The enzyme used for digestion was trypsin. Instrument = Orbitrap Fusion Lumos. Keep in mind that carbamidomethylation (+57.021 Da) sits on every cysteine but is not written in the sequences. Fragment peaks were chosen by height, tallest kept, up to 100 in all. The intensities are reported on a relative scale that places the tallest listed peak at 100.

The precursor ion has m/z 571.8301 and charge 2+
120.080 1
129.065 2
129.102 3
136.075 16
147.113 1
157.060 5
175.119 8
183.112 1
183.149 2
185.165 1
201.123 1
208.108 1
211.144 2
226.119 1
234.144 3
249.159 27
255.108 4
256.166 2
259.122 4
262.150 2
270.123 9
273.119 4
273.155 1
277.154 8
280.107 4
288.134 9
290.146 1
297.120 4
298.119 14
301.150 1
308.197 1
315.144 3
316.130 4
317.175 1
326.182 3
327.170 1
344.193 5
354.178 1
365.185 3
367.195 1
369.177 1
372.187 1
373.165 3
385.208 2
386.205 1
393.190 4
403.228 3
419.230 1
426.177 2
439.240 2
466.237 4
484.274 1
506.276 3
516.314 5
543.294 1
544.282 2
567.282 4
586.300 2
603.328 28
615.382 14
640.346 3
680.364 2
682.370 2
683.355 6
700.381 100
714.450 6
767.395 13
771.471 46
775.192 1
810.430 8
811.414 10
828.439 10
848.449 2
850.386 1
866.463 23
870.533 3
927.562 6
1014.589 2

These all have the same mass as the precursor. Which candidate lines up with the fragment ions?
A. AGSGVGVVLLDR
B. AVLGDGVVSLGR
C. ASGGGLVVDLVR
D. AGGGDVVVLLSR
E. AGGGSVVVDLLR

A (AGSGVGVVLLDR).

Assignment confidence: confident, 99%
Peak annotations:
175.119: y1 +R
290.146: y2 +D
403.228: y3 +L
516.314: y4 +L
615.382: y5 +V
714.450: y6 +V
771.471: y7 +G
870.533: y8 +V
927.562: y9 +G
1014.589: y10 +S
129.065: b2 +AG
273.119: b4 +SG
372.187: b5 +V
386.205: y3-NH3
255.108: b4-H2O
354.178: b5-H2O
344.193: a5
256.166: int(VGV)
301.150: int(GSGV)